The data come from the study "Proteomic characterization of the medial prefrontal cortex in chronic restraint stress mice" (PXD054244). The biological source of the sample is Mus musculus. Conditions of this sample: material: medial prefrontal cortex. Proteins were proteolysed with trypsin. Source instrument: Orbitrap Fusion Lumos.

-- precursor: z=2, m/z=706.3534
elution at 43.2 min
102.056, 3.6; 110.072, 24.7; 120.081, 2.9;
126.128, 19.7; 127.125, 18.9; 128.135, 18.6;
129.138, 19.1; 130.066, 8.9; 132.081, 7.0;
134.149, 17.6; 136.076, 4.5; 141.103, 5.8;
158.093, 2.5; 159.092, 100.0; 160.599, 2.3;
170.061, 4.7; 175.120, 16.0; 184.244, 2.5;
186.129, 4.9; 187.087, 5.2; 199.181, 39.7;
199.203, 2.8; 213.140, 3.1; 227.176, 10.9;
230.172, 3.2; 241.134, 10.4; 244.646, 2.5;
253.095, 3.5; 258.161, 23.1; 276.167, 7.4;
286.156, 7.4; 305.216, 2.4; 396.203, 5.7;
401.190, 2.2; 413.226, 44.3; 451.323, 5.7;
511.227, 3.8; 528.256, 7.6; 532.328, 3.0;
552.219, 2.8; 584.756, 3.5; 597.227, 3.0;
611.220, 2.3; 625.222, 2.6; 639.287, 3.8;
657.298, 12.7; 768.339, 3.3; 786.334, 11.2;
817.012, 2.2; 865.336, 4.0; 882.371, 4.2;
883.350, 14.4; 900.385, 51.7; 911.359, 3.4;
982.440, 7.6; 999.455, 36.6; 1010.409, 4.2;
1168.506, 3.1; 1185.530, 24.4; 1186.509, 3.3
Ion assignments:
- Imm-W, 159.092
- y7, 900.385
- y3, 413.226
- a2, 199.181
- y8, 999.455
- Imm-H, 110.072
- y9, 1185.530
- y2-H2O, 258.161
- y1, 175.120
- y7-NH3, 883.350
- y5, 657.298
- y6, 786.334
- b2, 227.176
- y4, 528.256
- y2, 276.167
- int(WV), 286.156
- y3-NH3, 396.203
- y7-H2O, 882.371
- y4-NH3, 511.227
- y5-H2O, 639.287
- Imm-E, 102.056
- int(DH), 253.095
- y9-NH3++, 584.756
- y6-H2O, 768.339
- y9-NH3, 1168.506
- y1-NH3, 158.093
First choice: LIWVNEEDHTR
P(correct): 0.99
Modified residues: none
Elemental formula: C62H94N18O20
Calculated mass: 1410.6892 Da
Precursor error: +2.2 ppm
Matched intensity: 69%
Cleavages seen: 9 of 10
Organism: Mus musculus